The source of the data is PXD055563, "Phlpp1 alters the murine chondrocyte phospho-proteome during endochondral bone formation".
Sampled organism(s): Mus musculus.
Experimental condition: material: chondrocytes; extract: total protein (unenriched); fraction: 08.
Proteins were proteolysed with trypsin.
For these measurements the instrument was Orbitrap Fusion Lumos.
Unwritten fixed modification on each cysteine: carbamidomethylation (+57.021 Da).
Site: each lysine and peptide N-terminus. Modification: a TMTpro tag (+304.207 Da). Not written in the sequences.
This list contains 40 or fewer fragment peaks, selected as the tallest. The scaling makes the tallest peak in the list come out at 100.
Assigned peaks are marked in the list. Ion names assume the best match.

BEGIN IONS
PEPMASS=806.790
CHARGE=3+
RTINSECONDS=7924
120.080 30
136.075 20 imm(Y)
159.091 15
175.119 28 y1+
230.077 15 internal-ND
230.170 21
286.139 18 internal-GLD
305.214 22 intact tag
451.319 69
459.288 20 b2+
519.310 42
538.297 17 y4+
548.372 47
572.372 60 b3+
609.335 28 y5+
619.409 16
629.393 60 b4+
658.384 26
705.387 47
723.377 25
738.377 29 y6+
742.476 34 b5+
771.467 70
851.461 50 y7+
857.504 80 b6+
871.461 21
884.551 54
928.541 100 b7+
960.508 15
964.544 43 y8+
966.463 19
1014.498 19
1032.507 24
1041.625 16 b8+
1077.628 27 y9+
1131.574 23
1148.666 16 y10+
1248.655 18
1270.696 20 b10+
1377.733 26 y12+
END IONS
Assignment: PGIGLDAINDALLLEASIYR (confidence 99%)
Bond coverage: 15 of 19; Protein: Farnesyl pyrophosphate synthase (Fdps, Q920E5); Organism: Mus musculus